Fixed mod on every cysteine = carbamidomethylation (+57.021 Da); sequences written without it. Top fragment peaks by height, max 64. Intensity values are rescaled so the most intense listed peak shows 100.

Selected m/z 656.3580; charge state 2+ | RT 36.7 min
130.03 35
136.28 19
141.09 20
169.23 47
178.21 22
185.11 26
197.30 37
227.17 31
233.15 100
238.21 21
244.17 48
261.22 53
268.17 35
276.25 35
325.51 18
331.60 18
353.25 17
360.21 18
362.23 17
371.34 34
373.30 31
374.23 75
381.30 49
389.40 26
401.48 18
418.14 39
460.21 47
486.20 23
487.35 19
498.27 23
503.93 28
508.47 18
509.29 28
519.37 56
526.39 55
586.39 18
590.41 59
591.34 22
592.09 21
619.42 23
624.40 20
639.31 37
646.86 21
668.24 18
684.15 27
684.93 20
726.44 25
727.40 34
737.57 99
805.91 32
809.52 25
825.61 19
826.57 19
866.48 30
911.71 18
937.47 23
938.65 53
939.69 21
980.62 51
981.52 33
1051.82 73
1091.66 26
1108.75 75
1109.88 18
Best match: M[Oxidation]ILIVAEHNGAK
P(correct): 0.99
Lower-ranked matches: none
Modifications: oxidation on M1
Precursor error: -0.2 ppm
Cleavages seen: 7 of 11
Precursor neutral mass: 1310.701 Da
Residues the ladder does not order: M1-I2, A6-E7, G10-K12
Fragment assignments: a(2) 233.15, b(3) 374.23, y(10) 1051.82, b(9) 2+ 519.37, y(5) 526.39, y(9) 938.65, b(2) 261.22, y(4)-H2O 371.34, y(5)-NH3 509.29, y(4) 389.40, y(7) 726.44, y(9) iso1 939.69, y(8) 825.61, b(4) 487.35, b(5) 586.39

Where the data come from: The peptides come from proteins digested with trypsin. Fragmentation mode: HCD. Expect fragment mass errors of up to 0.5 m/z.